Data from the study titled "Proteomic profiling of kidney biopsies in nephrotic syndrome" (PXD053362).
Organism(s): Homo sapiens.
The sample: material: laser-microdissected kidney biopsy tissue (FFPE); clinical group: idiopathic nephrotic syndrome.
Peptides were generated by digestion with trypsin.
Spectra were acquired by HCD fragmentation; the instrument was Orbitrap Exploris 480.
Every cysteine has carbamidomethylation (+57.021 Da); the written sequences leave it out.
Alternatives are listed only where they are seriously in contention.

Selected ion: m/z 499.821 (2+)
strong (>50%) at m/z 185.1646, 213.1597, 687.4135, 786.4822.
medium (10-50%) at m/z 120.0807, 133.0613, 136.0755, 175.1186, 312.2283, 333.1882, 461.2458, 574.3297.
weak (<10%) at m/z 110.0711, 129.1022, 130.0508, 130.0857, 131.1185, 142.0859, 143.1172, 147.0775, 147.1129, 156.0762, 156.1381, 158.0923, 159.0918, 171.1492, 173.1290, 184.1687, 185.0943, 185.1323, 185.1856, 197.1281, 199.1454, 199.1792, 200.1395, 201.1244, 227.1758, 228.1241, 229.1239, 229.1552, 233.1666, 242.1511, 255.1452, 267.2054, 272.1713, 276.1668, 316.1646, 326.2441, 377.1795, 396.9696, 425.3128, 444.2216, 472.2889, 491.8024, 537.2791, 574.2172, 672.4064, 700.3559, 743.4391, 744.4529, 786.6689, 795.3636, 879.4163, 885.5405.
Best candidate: LVVLLQGTR
Reliability: 99%
Alternatives: none in contention
Bonds covered: 7 of 8; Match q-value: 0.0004; Organism: Homo sapiens; Observed mass: 997.627 Da; Cleavage: one end was not made by the enzyme; Order taken from the database: L1-V2
Ions assigned: 175.1186 y1 +R; 276.1668 y2 +T; 333.1882 y3 +G; 461.2458 y4 +Q; 574.3297 y5 +L; 687.4135 y6 +L; 786.4822 y7 +V; 213.1597 b2 +LV; 312.2283 b3 +V; 425.3128 b4 +L; 158.0923 y1-NH3; 316.1646 y3-NH3; 444.2216 y4-NH3; 185.1646 a2; 171.1492 internal-VV-CO; 199.1454 internal-VV; 199.1792 internal-LL-CO; 227.1758 internal-LL; 242.1511 internal-LQ; 326.2441 internal-VLL